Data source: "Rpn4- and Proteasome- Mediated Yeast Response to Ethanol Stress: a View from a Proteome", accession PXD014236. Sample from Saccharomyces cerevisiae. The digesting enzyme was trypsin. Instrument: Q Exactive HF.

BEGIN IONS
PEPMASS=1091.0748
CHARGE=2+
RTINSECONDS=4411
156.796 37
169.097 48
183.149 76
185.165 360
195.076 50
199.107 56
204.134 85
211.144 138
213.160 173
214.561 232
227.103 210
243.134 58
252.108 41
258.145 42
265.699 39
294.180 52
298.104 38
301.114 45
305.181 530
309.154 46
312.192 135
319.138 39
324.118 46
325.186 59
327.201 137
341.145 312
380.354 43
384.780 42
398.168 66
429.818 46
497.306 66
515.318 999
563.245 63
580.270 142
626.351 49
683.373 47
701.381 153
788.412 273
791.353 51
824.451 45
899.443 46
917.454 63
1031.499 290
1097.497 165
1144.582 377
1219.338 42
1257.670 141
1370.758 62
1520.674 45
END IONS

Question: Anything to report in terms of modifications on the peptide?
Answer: No modifications to list.

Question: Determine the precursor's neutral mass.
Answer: Mass (neutral) 2180.135 Da, computed as (m/z − 1.00728) × 2.

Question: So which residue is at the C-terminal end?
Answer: Lysine, i.e. K.

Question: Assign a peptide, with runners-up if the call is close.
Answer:
1. VINPENGSLILNESGEPITGK 0.99

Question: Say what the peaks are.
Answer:
515.318  y5
305.181  y3
1144.582  y11
185.165  a2
341.145  internal NPE
1031.499  y10
788.412  y8
227.103  internal PE
213.160  b2
701.381  y7
1257.670  y12
211.144  internal PI
327.201  b3
312.192  internal PIT
204.134  y2
183.149  internal PI-CO
497.306  y5-H2O
398.168  internal PENG
917.454  y9
1370.758  y13
325.186  internal INP
199.107  internal PE-CO
294.180  internal PIT-H2O
626.351  y6-H2O
683.373  y7-H2O
899.443  y9-H2O
301.114  internal ENG
258.145  internal GSL

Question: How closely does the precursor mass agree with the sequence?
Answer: Against the calculated m/z of 1091.0735, the error is +1.2 ppm.

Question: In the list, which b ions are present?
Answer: b2 and b3.

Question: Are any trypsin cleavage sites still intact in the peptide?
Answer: The peptide contains none.